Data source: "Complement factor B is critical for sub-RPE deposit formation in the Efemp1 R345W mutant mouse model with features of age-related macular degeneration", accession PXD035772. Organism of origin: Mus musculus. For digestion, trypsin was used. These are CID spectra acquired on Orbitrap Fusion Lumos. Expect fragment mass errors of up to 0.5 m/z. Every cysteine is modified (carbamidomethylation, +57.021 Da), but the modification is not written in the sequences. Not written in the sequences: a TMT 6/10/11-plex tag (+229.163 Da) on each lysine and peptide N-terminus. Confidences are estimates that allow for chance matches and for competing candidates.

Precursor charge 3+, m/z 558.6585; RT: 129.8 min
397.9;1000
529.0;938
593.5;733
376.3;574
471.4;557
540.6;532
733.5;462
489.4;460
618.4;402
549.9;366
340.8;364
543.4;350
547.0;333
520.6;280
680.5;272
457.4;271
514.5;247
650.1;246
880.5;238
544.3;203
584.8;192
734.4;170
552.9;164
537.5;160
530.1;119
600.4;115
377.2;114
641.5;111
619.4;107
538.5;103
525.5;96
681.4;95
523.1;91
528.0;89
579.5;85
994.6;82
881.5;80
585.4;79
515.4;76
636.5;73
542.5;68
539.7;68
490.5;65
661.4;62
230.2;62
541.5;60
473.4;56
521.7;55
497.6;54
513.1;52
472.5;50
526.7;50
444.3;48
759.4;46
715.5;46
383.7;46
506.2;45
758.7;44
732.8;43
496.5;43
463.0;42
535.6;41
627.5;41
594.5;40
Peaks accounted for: 376.3 = y1 +K, 489.4 = y2 +L, 618.4 = y3 +E, 733.5 = y4 +D, 880.5 = y5 +F, 994.6 = y6 +N, 444.3 = b2 +LT, 543.4 = b3 +V, 680.5 = b4 +H, 340.8 = b4++, 397.9 = b5++ +N, 471.4 = b6++ +F, 529.0 = b7++ +D, 593.5 = b8++ +E, 650.1 = b9++ +L, 600.4 = y3-H2O, 715.5 = y4-H2O, 525.5 = b3-H2O, 552.9 = p-H2O+++, 377.2 = y1 isotope, 490.5 = y2 isotope, 619.4 = y3 isotope, 681.4 = b4 isotope, 734.4 = y4 isotope, 881.5 = y5 isotope
Best candidate: LTVHNFDELK
Estimated confidence: 0.99
Alternatives: none close
Modifications: only the fixed ones; Formula: C71[13C]8H126N16[15N]2O21; Theoretical neutral mass: 1672.9554 Da; Intensity explained: 63%; Bond coverage: 8 of 9; From protein: Collagen alpha-6(VI) chain (Col6a6, Q8C6K9); Protein positions: 1155-1164; Organism: Mus musculus; Measured neutral mass: 1672.954 Da